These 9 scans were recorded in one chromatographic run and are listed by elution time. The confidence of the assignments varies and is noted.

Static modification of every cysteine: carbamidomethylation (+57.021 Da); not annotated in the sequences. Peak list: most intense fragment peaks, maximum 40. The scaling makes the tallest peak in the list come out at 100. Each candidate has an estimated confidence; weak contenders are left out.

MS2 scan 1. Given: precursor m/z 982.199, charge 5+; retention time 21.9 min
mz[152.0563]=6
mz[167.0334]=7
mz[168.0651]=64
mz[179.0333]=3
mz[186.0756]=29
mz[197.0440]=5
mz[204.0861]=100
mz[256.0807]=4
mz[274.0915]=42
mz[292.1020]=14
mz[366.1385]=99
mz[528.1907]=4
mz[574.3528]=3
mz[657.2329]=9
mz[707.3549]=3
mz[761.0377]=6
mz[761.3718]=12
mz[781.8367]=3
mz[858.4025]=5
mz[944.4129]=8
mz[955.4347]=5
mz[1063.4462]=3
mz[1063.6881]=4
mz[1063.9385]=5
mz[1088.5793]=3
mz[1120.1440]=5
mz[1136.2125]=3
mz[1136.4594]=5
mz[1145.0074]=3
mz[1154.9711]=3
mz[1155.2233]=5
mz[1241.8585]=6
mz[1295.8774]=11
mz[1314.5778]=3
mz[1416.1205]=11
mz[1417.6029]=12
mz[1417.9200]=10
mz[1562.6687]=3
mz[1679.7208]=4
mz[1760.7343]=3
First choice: no reliable match

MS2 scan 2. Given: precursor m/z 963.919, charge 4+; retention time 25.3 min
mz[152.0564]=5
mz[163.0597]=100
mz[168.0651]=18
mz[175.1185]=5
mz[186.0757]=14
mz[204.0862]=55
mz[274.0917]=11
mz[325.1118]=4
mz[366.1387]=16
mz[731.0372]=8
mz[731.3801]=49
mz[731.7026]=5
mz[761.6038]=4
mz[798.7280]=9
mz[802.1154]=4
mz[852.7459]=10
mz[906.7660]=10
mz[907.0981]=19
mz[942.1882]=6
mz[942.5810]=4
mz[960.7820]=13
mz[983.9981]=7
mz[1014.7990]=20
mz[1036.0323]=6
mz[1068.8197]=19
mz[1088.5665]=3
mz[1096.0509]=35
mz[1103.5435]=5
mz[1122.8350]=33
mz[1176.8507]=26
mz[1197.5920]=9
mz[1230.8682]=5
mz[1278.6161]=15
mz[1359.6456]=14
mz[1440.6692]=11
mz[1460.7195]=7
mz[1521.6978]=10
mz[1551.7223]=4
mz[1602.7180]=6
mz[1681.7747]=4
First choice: unassigned

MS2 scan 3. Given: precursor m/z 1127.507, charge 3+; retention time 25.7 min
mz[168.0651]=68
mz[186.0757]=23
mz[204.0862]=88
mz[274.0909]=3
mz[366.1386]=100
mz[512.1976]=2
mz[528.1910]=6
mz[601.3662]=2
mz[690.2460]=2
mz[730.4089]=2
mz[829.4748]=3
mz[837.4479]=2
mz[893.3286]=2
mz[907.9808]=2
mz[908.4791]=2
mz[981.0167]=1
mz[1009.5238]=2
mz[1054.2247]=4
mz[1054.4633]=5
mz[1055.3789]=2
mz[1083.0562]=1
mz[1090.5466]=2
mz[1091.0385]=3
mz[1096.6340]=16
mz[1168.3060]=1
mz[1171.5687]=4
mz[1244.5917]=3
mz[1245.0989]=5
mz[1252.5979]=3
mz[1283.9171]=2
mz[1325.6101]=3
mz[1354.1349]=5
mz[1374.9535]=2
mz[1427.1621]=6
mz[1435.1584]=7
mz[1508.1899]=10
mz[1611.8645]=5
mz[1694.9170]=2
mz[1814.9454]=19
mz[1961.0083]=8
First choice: ANTTQPGIVEGGQVLK carrying about 1769 Da of N-glycan of unsettled composition (confidence 0.90)
Peaks accounted for:
m/z 168.0651: HexNAc-2H2O
m/z 186.0757: HexNAc-H2O
m/z 204.0862: HexNAc
m/z 366.1386: HexHexNAc
m/z 512.1976: HexHexNAcFuc
m/z 528.1910: Hex2HexNAc
m/z 601.3662: y6
m/z 730.4089: y7
m/z 829.4748: y8
m/z 907.9808: Y1++
m/z 908.4791: Y1++ isotope
m/z 981.0167: Y1+Fuc++
m/z 1009.5238: Y2++
m/z 1090.5466: Y3++
m/z 1096.6340: y11
m/z 1171.5687: Y4++
m/z 1252.5979: Y5++
m/z 1611.8645: Y0
m/z 1814.9454: Y1
m/z 1961.0083: Y1+Fuc

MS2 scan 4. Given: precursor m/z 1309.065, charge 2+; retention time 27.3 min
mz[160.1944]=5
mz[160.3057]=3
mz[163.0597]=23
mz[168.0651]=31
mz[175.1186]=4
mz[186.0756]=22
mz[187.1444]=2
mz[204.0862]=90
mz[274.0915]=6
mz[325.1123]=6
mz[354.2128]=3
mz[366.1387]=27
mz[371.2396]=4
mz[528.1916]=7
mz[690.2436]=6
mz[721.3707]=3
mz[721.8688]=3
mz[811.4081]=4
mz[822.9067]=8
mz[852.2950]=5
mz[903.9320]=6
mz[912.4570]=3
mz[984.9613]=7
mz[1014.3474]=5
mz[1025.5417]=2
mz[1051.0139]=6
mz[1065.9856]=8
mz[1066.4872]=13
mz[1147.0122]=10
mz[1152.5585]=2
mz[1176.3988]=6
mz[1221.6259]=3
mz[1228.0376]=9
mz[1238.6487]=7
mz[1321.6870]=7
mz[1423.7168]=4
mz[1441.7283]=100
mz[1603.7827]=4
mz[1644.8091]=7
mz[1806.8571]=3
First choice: VNITYNYPVR plus an N-glycan near 1378 Da; its composition is open (confidence 0.90)
Peaks accounted for:
m/z 168.0651: HexNAc-2H2O
m/z 175.1186: y1
m/z 186.0756: HexNAc-H2O
m/z 204.0862: HexNAc
m/z 354.2128: y3-NH3
m/z 366.1387: HexHexNAc
m/z 371.2396: y3
m/z 528.1916: Hex2HexNAc
m/z 721.3707: Y1++
m/z 721.8688: Y1++ isotope
m/z 811.4081: y6
m/z 822.9067: Y2++
m/z 903.9320: Y3++
m/z 912.4570: y7
m/z 984.9613: Y4++
m/z 1025.5417: y8
m/z 1065.9856: Y5++
m/z 1066.4872: Y5++ isotope
m/z 1238.6487: Y0
m/z 1441.7283: Y1
m/z 1644.8091: Y2
m/z 1806.8571: Y3

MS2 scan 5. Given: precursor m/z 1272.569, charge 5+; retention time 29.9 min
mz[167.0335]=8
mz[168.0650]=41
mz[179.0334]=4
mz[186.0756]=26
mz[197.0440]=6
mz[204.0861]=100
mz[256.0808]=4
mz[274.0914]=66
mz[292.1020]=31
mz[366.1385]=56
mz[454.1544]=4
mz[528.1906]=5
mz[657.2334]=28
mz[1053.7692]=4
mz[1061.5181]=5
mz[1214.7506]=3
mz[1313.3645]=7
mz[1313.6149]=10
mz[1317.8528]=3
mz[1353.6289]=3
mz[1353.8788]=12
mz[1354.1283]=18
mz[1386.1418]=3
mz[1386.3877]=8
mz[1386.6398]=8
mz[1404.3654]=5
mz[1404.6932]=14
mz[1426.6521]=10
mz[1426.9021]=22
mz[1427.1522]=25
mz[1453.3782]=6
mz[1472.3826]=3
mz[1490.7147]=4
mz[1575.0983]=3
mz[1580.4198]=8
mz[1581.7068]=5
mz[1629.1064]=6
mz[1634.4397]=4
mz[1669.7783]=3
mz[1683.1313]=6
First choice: unidentified

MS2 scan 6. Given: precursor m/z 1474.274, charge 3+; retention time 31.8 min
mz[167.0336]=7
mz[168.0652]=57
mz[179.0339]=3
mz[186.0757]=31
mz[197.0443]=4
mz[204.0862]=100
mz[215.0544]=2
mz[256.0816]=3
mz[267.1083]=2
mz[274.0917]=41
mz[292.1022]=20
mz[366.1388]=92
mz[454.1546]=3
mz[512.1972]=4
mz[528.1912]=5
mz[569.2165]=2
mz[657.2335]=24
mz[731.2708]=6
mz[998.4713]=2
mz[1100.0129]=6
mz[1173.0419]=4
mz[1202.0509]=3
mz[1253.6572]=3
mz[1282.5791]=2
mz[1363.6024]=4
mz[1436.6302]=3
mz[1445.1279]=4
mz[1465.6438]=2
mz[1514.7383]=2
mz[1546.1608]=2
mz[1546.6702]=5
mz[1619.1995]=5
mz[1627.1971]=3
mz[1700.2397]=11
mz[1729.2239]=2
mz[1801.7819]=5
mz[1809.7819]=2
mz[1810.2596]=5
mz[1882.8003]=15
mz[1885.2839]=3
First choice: unassigned

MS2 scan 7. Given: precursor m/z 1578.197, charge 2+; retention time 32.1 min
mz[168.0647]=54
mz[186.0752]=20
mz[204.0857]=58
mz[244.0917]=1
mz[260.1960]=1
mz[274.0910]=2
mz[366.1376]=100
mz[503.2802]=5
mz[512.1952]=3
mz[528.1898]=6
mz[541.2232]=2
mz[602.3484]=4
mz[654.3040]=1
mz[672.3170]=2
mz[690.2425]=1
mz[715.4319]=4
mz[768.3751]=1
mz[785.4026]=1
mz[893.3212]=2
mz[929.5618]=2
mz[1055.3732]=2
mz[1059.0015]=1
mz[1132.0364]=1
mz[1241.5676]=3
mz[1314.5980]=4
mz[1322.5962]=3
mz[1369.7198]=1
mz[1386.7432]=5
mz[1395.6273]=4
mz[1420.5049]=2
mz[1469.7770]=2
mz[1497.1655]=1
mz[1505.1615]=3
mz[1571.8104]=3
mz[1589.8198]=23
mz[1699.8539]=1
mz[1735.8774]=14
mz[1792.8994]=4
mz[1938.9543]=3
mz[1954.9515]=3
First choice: EVN(HexNAc4Hex5Fuc1)DTLLVNELK (confidence 0.90)
Mods: an N-glycan of composition HexNAc4Hex5Fuc1 on N3
Elemental formula: C128H215N19O71
Order not shown by the fragments: E1-D4, T5-L6, N9-E10, L11-K12
Peaks accounted for:
m/z 168.0647: HexNAc-2H2O
m/z 186.0752: HexNAc-H2O
m/z 204.0857: HexNAc
m/z 244.0917: internal NE
m/z 260.1960: y2
m/z 366.1376: HexHexNAc
m/z 503.2802: y4
m/z 512.1952: HexHexNAcFuc
m/z 528.1898: Hex2HexNAc
m/z 541.2232: b5-H2O
m/z 602.3484: y5
m/z 654.3040: b6-H2O
m/z 672.3170: b6
m/z 715.4319: y6
m/z 768.3751: b7-NH3
m/z 785.4026: b7
m/z 929.5618: y8
m/z 1059.0015: Y4++
m/z 1386.7432: Y0
m/z 1589.8198: Y1
m/z 1735.8774: Y1+Fuc
m/z 1792.8994: Y2
m/z 1938.9543: Y2+Fuc
m/z 1954.9515: Y3

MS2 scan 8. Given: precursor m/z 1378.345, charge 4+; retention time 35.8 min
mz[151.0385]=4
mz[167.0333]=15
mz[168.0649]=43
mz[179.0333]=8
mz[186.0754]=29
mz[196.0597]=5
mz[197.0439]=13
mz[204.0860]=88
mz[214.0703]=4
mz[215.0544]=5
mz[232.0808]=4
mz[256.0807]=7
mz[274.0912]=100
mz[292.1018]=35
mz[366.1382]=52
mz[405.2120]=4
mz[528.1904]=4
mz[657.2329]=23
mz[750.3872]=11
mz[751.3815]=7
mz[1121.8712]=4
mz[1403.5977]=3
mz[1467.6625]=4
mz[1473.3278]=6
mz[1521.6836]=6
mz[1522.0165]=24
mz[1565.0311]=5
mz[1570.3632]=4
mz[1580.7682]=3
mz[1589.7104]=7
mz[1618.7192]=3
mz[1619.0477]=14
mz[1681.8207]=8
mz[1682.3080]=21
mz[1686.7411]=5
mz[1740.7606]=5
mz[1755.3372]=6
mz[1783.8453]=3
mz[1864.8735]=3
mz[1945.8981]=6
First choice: unidentified

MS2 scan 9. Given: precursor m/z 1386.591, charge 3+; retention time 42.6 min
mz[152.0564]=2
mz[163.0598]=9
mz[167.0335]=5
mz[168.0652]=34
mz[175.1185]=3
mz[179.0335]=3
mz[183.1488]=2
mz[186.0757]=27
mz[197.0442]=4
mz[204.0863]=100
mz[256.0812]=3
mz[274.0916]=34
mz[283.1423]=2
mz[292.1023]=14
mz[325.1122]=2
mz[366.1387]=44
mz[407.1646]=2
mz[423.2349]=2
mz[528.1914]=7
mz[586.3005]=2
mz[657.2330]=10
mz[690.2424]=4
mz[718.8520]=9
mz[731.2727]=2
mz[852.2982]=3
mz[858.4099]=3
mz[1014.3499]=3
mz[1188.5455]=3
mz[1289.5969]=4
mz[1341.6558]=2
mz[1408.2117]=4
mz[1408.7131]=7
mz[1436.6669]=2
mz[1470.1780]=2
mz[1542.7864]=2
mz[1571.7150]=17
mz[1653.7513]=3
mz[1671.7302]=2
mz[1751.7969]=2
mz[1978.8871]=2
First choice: FYFGGSPISAQYANFTGCISNAYFTR carrying about 1216 Da of N-glycan of unsettled composition, taking the precursor as the M+2 isotope peak (confidence 0.90)
Peaks accounted for:
m/z 168.0652: HexNAc-2H2O
m/z 175.1185: y1
m/z 186.0757: HexNAc-H2O
m/z 204.0863: HexNAc
m/z 283.1423: a2
m/z 366.1387: HexHexNAc
m/z 423.2349: y3
m/z 528.1914: Hex2HexNAc
m/z 586.3005: y4
m/z 858.4099: y7
m/z 1188.5455: y10
m/z 1289.5969: y11
m/z 1436.6669: y12
m/z 1470.1780: Y0++
m/z 1571.7150: Y1++
m/z 1751.7969: b16

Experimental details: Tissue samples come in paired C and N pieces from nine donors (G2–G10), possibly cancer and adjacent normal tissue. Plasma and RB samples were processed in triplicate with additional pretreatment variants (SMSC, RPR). The protease here was trypsin. Precursors were fragmented using HCD.